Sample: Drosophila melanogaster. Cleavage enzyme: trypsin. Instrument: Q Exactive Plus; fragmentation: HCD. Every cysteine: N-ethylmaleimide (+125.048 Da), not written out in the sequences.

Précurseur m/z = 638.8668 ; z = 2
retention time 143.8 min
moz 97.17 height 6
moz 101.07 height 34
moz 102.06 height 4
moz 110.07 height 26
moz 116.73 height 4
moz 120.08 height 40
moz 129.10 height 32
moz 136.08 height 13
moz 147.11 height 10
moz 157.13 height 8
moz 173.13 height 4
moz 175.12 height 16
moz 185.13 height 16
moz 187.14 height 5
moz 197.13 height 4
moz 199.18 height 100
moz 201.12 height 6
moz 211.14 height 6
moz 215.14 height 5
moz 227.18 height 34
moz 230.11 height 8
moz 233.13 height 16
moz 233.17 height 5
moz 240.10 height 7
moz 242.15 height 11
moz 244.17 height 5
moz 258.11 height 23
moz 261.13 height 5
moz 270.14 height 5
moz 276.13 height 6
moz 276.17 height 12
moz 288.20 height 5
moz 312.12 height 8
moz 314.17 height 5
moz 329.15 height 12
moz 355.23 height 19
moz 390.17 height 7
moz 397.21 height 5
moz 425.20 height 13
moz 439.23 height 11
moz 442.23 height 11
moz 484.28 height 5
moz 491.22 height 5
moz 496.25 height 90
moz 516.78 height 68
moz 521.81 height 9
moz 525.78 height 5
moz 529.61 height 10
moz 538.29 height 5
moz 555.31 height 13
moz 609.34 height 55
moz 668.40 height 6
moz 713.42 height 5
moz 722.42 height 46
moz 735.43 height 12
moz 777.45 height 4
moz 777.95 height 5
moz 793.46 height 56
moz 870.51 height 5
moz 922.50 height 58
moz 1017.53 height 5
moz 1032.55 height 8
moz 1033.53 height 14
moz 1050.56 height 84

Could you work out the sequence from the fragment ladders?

The neutral mass is 1275.719 Da for the 2+ precursor at m/z 638.8668.

y-ion series, C-terminus onward, starting at 19.018 (water plus a proton):
y1 175.12: +156.10 = R
y2 276.17: +101.05 = T
y3 439.23: +163.06 = Y
y4 496.25: +57.02 = G
y5 609.34: +113.09 = L/I
y6 722.42: +113.08 = L/I
y7 793.46: +71.04 = A
y8 922.50: +129.04 = E
y9 1050.56: +128.06 = Q
What is left from the last y ion to MH+: 226.17 = a mass that would fit L/I + L/I

The b-ion series, read from the N-terminus, with a start of 1.007 (one proton):
b2 227.18: +226.17 = a mass that would fit L/I + L/I
b3 355.23: +128.05 = Q
b4 484.28: +129.05 = E
b5 555.31: +71.03 = A
b6 668.40: +113.09 = L/I

What the steps support is <gap 226.17>QEALLGYTR; they leave the rest open. I and L are not distinguished.

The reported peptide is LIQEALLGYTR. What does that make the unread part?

- LI: calculated 226.168, observed 226.17
Its calculated mass is 1275.719 Da, and the precursor gives 1275.719.

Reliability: 99%
Peak annotations: 101.07 [imm(Q)], 102.06 [imm(E)], 136.08 [imm(Y)], 157.13 [AL-28 internal], 175.12 [y1], 185.13 [AL internal], 199.18 [a2], 227.18 [b2], 230.11 [QE-28 internal], 240.10 [QE-18 internal], 242.15 [IQ internal], 258.11 [QE internal], 276.17 [y2], 314.17 [EAL internal], 329.15 [QEA internal], 355.23 [b3], 439.23 [y3], 442.23 [IQEA internal], 484.28 [b4], 496.25 [y4], 516.78 [y9-18^2], 525.78 [y9^2], 538.29 [b5-17], 555.31 [b5], 609.34 [y5], 668.40 [b6], 722.42 [y6], 793.46 [y7], 922.50 [y8], 1032.55 [y9-18], 1033.53 [y9-17], 1050.56 [y9]